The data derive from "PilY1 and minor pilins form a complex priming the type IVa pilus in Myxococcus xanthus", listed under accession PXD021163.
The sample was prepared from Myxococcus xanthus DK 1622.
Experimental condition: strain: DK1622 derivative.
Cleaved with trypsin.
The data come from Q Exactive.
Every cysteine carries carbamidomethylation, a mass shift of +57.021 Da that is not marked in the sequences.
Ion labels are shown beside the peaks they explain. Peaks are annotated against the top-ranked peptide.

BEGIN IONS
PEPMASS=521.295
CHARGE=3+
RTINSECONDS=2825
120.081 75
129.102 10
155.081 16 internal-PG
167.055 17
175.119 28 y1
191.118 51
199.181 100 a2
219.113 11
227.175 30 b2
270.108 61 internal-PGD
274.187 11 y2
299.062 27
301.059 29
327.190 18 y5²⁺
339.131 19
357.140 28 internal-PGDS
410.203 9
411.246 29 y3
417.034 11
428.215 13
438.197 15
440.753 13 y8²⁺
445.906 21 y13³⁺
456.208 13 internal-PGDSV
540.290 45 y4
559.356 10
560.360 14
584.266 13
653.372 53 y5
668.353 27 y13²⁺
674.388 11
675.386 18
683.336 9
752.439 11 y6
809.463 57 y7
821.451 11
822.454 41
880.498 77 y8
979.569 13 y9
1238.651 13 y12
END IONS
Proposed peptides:
- ILPGDSVAGVLEHVR, probability 99%
PTMs: none | Elemental formula: C69H116N20O21 | Calculated monoisotopic mass: 1560.8624 Da | Explained intensity: 62% | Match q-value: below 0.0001 | Organism: Myxococcus xanthus | Residues whose order the peaks leave open: G4-S6